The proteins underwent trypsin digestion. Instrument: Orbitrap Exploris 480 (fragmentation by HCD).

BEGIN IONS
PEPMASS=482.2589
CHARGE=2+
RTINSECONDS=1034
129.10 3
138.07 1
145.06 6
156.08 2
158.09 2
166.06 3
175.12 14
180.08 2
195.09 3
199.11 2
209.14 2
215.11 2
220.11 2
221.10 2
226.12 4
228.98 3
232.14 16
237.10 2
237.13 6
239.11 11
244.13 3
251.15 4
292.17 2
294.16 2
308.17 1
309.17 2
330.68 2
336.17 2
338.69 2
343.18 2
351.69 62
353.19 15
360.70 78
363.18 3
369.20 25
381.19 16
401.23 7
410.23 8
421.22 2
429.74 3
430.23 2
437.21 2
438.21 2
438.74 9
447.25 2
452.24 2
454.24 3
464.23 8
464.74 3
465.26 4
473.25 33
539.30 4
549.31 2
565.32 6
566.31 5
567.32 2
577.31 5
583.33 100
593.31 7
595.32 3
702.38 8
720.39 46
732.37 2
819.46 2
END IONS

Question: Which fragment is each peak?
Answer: 145.06: b2; 158.09: y1-NH3; 175.12: y1; 195.09: int. HG; 209.14: int. VH-CO; 215.11: y2-NH3; 221.10: int. HT-H2O; 226.12: b3-H2O; 232.14: y2; 237.13: int. VH; 239.11: int. HT; 244.13: b3; 251.15: int. LH; 292.17: y5++; 294.16: int. GVH; 308.17: int. LHG; 351.69: y6-H2O++; 353.19: a4; 360.70: y6++; 363.18: b4-H2O; 369.20: y3; 381.19: b4; 401.23: y7-H2O++; 410.23: y7++; 429.74: y8-H2O++; 430.23: y8-NH3++; 438.74: y8++; 464.23: b5-H2O; 465.26: y4-NH3; 473.25: p-H2O++; 565.32: y5-H2O; 566.31: y5-NH3; 577.31: b6-H2O; 583.33: y5; 595.32: b6; 702.38: y6-H2O; 720.39: y6; 732.37: b7; 819.46: y7

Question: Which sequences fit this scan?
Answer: SGVHTLHGR, 99%

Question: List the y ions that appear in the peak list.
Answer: y1, y2, y3, y5, y6, y7 and y8.

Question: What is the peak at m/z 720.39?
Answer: m/z 720.39 = y6; the last 6 residues (HTLHGR), charge 1+.